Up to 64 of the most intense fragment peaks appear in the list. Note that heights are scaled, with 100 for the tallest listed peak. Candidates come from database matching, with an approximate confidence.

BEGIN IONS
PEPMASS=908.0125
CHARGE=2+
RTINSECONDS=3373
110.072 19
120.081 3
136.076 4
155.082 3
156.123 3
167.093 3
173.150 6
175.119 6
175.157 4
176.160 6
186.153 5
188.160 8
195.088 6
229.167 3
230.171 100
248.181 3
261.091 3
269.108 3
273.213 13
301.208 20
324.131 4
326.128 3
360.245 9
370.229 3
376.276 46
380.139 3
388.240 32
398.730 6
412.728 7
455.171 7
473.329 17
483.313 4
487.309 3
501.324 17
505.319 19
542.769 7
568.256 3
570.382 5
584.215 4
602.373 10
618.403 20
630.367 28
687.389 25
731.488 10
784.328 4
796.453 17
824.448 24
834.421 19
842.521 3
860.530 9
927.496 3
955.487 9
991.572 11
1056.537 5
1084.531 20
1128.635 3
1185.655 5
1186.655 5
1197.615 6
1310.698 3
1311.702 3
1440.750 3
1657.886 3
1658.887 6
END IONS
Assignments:
376.276: y1 +K(tmt)
505.319: y2 +E
618.403: y3 +L
731.488: y4 +I
860.530: y5 +E
991.572: y6 +M
1128.635: y7 +H
1185.655: y8 +G
301.208: b1 +(tmt)-A
388.240: b2 +S
501.324: b3 +L
630.367: b4 +E
687.389: b5 +G
824.448: b6 +H
412.728: b6++
955.487: b7 +M
1084.531: b8 +E
542.769: b8++
1197.615: b9 +I
1310.698: b10 +L
487.309: y2-H2O
842.521: y5-H2O
370.229: b2-H2O
483.313: b3-H2O
273.213: a1
360.245: a2
473.329: a3
602.373: a4
796.453: a6
927.496: a7
1056.537: a8
167.093: internal-GH-CO
195.088: internal-GH
261.091: internal-ME
269.108: internal-HM
324.131: internal-EGH
326.128: internal-GHM
455.171: internal-EGHM
110.072: Imm-H
230.171: intact tag
1186.655: y8 13C
1311.702: b10 13C
Candidate: (tmt)-ASLEGHMEILEK(tmt) - 99%
Mods: a TMT 6/10/11-plex tag on the N-terminus and a TMT 6/10/11-plex tag on K12
Chemical formula: C74[13C]8H137N17[15N]2O24S
Mass error: +5.0 ppm
Intensity explained: 84%
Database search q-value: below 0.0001
Protein match: Ankyrin repeat domain-containing protein 2 (Ankrd2, Q9WV06)
Location: 157-168
Residues whose order the peaks leave open: none

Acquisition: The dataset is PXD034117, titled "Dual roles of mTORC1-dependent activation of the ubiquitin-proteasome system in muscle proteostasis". The material is from Mus musculus. Recorded for this sample: material: skeletal muscle. Digestion protease: trypsin. Spectrometer: Q Exactive HF.